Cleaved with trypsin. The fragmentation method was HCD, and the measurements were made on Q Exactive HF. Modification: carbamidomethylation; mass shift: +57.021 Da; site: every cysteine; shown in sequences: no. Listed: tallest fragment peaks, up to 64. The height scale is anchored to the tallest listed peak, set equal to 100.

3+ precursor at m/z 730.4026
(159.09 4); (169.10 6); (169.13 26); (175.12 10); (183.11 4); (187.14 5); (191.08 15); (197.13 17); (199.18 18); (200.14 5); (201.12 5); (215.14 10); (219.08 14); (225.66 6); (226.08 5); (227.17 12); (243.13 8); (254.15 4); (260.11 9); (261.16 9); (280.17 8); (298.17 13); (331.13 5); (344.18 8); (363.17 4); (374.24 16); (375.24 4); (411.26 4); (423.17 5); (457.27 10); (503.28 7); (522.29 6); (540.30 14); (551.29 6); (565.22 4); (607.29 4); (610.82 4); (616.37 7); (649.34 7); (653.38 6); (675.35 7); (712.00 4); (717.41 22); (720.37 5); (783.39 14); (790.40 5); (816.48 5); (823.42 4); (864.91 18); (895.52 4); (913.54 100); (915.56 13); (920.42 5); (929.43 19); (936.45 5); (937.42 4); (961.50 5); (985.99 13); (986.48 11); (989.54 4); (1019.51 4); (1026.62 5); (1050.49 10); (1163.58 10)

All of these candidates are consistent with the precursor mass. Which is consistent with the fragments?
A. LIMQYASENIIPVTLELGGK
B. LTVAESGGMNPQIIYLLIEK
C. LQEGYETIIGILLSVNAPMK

A
Compare the matched b and y ions: 15 for A, 1 for B and 0 for C.

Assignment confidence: 0.99
Peak annotations:
| m/z | ion |
|---|---|
| 261.16 | y3 |
| 374.24 | y4 |
| 503.28 | y5 |
| 616.37 | y6 |
| 717.41 | y7 |
| 816.48 | y8 |
| 913.54 | y9 |
| 457.27 | y9²⁺ |
| 1026.62 | y10 |
| 227.17 | b2 |
| 649.34 | b5 |
| 720.37 | b6 |
| 936.45 | b8 |
| 1050.49 | b9 |
| 1163.58 | b10 |
| 895.52 | y9-H2O |
| 199.18 | a2 |
| 169.13 | internal PV-CO |
| 183.11 | internal VT-H2O |
| 187.14 | internal TL-CO |
| 197.13 | internal PV |
| 201.12 | internal VT |
| 215.14 | internal TL |
| 243.13 | internal LE |
| 260.11 | internal MQ |
| 280.17 | internal PVT-H2O |
| 298.17 | internal PVT |
| 331.13 | internal SEN |
| 344.18 | internal TLE |
| 363.17 | internal QYA |
| 411.26 | internal IPVT |
| 423.17 | internal MQY |
| 540.30 | internal PVTLE |
| 653.38 | internal PVTLEL |